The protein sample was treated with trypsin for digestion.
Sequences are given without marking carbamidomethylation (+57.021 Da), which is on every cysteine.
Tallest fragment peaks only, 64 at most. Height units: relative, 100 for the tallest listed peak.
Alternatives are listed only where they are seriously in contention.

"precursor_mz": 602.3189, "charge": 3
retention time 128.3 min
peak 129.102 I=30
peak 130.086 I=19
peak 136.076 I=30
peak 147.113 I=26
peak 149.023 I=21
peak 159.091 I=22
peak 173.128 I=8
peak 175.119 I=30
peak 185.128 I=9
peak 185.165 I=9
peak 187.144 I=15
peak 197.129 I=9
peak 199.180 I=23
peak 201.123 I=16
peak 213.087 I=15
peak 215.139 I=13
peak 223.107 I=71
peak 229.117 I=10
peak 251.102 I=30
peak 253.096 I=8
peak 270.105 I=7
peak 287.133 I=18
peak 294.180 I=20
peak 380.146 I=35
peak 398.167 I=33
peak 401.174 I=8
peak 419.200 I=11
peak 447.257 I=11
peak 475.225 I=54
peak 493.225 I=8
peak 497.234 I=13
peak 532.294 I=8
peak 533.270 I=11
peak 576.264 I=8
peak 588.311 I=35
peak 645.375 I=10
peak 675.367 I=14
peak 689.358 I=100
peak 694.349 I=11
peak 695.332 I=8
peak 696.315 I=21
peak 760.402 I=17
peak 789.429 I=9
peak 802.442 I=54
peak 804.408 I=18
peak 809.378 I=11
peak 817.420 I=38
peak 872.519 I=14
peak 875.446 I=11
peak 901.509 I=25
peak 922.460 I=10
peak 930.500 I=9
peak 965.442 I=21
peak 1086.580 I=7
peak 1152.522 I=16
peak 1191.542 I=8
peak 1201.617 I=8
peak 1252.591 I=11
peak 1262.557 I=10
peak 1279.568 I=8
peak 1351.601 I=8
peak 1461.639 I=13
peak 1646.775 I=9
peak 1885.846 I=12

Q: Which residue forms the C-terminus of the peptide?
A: K = lysine.

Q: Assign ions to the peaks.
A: y1-H2O+ at 129.10, y1-NH3+ at 130.09, y1+ at 147.11, b3+ at 419.20, y4+ at 447.26, b4+ at 532.29, b5+ at 645.38, y6+ at 675.37, b6+ at 760.40, a7+ at 789.43, y7+ at 804.41, b7+ at 817.42, y8+ at 875.45, b8+ at 930.50

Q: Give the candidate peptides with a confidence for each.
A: FRDIIN(deam)GLAEDLSNVK [confident]